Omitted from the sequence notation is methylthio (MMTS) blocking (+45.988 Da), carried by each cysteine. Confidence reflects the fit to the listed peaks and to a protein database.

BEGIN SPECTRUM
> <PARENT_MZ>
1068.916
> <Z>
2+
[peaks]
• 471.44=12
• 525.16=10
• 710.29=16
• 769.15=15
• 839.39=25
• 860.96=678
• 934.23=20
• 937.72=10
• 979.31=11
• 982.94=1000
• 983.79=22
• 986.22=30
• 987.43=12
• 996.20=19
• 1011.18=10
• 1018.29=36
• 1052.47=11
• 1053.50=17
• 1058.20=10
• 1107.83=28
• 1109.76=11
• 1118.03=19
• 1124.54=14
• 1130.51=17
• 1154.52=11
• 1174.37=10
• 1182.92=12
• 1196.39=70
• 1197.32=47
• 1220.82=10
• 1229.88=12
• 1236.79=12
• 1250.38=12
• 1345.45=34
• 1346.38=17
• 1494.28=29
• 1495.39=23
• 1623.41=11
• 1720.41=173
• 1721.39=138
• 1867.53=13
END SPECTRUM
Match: TAPFPECCPIFECEEGVK (near certain)
PTMs: only the fixed ones
Calculated monoisotopic mass: 2135.8205 Da
Taxon: Bemisia tabaci
Neutral mass: 2135.817 Da
Stretches of unproven order: P3-F4, P5-E6, P9-I10, E12-K18
Interpreted peaks:
- y7, 839.39
- y8, 986.22
- y10, 1196.39
- y11, 1345.45
- y12, 1494.28
- y14, 1720.41
- y14^2, 860.96
- y16^2, 982.94
- y17^2, 1018.29
- y10 13C, 1197.32
- y11 13C, 1346.38
- y12 13C, 1495.39
- y14 13C, 1721.39

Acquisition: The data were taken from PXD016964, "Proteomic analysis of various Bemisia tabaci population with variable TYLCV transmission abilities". Sample from Bemisia tabaci. Conditions of this sample: material: whole adult insects; medium: cotton seedlings. Peptides were generated by digestion with trypsin. The mass spectrometer used for acquisition was LTQ Orbitrap Velos. Fragment tolerance: 0.5 m/z.